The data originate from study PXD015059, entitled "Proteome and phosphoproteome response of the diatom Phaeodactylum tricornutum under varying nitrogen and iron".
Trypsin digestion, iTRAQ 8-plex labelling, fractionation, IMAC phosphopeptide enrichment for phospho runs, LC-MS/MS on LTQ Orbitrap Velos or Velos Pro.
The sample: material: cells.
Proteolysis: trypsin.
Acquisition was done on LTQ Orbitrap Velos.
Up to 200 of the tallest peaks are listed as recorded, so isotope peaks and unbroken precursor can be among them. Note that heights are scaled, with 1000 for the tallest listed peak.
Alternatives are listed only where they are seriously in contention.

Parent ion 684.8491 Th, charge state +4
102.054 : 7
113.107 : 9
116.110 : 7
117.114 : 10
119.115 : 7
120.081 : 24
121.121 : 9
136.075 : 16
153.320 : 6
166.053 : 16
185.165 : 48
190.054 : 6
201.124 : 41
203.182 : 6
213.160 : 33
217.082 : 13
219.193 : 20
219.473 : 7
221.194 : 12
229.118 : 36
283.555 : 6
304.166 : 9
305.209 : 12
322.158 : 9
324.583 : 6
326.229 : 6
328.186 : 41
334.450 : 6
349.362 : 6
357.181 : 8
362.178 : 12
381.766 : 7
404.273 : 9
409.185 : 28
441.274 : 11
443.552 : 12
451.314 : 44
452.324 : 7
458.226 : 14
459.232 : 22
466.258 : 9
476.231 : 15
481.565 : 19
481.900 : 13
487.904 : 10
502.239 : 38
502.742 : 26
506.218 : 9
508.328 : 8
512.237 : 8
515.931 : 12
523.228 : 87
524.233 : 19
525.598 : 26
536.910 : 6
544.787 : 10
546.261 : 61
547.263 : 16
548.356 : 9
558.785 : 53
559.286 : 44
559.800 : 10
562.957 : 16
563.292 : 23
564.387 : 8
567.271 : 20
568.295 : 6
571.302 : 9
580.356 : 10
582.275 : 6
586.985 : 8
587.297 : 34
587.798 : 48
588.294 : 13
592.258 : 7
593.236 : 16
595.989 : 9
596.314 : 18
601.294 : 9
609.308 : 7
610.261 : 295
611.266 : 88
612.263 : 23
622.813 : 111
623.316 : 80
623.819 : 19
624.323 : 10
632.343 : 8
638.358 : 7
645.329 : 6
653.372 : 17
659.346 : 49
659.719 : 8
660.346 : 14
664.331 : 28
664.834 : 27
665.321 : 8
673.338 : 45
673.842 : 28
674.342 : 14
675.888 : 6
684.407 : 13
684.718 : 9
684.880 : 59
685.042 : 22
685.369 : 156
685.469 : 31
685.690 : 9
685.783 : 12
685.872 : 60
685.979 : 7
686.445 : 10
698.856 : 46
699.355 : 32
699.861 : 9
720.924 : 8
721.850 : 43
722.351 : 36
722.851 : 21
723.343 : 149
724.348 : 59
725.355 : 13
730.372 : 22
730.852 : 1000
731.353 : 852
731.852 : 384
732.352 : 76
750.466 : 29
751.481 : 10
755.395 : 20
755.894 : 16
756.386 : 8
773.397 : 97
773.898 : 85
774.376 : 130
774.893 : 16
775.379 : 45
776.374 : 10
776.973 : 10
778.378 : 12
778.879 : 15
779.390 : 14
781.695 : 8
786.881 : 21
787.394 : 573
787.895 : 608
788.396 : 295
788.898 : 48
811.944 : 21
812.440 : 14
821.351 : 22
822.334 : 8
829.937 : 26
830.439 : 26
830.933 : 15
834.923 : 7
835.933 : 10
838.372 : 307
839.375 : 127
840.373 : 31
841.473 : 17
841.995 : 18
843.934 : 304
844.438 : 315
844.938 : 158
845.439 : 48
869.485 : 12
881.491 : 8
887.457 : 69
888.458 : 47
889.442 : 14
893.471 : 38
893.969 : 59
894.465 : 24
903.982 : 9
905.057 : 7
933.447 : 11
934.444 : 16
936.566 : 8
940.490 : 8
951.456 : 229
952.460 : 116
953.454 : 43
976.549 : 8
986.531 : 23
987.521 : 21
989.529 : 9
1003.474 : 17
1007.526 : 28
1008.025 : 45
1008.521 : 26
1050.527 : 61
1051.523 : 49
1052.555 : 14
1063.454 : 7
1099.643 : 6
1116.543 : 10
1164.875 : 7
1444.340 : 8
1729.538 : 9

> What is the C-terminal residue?
Methionine, written M.

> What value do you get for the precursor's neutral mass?
Neutral mass: 2735.367 Da; formula: (m/z − 1.00728) × 4.

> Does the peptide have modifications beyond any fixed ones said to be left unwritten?
Yes. To report: an iTRAQ 8-plex tag on the N-terminus, oxidation on M1 and oxidation on M22.

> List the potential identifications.
[iTRAQ8plex]-M[Oxidation]DALHDIGATDILVLDISNSRM[Oxidation], confident, 99%

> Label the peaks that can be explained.
| m/z | ion |
|---|---|
| 102.05 | y1-CH4SO |
| 113.11 | reporter |
| 116.11 | reporter |
| 117.11 | reporter |
| 119.12 | reporter |
| 121.12 | reporter |
| 166.05 | y1 |
| 185.17 | internal-LV-CO |
| 201.12 | internal-IS |
| 213.16 | internal-LV |
| 217.08 | internal-TD |
| 229.12 | internal-DI |
| 328.19 | internal-VLD |
| 362.18 | y6^2 |
| 409.19 | y3 |
| 459.23 | y4-CH4SO |
| 476.23 | y8^2 |
| 502.24 | b6^2 |
| 502.74 | b6^2 isotope |
| 523.23 | y4 |
| 524.23 | y4 isotope |
| 546.26 | y5-CH4SO |
| 547.26 | y5-CH4SO isotope |
| 558.79 | b7^2 |
| 559.29 | b7^2 isotope |
| 567.27 | b2 |
| 587.30 | b8^2 |
| 587.80 | b8^2 isotope |
| 588.29 | b8^2 2nd isotope |
| 593.24 | y5-NH3 |
| 610.26 | y5 |
| 611.27 | y5 isotope |
| 622.81 | b9^2 |
| 623.32 | b9^2 isotope |
| 623.82 | b9^2 2nd isotope |
| 624.32 | b9^2 3rd isotope |
| 659.35 | y6-CH4SO |
| 660.35 | y6-CH4SO isotope |
| 664.33 | b10-H2O^2 |
| 664.83 | b10-H2O^2 isotope |
| 673.34 | b10^2 |
| 673.84 | b10^2 isotope |
| 674.34 | b10^2 2nd isotope |
| 721.85 | b11-H2O^2 |
| 722.35 | b11-H2O^2 isotope |
| 722.85 | b11-H2O^2 2nd isotope |
| 723.34 | y6 |
| 724.35 | y6 isotope |
| 725.36 | y6 2nd isotope |
| 730.85 | b11^2 |
| 731.35 | b11^2 isotope |
| 731.85 | b11^2 2nd isotope |
| 732.35 | b11^2 3rd isotope |
| 773.40 | y14-H2O^2 |
| 773.90 | y14-H2O^2 isotope |
| 774.38 | y7-CH4SO |
| 775.38 | y7-CH4SO isotope |
| 787.39 | b12^2 |
| 787.90 | b12^2 isotope |
| 788.40 | b12^2 2nd isotope |
| 788.90 | b12^2 3rd isotope |
| 821.35 | y7-NH3 |
| 834.92 | b13-H2O^2 |
| 838.37 | y7 |
| 839.38 | y7 isotope |
| 840.37 | y7 2nd isotope |
| 843.93 | b13^2 |
| 844.44 | b13^2 isotope |
| 844.94 | b13^2 2nd isotope |
| 845.44 | b13^2 3rd isotope |
| 887.46 | y8-CH4SO |
| 888.46 | y8-CH4SO isotope |
| 893.47 | b14^2 |
| 893.97 | b14^2 isotope |
| 894.47 | b14^2 2nd isotope |
| 933.45 | y8-H2O |
| 951.46 | y8 |
| 952.46 | y8 isotope |
| 986.53 | y9-CH4SO |
| 1003.47 | b6 |
| 1007.53 | b16^2 |
| 1008.03 | b16^2 isotope |
| 1008.52 | b16^2 2nd isotope |
| 1050.53 | y9 |
| 1051.52 | y9 isotope |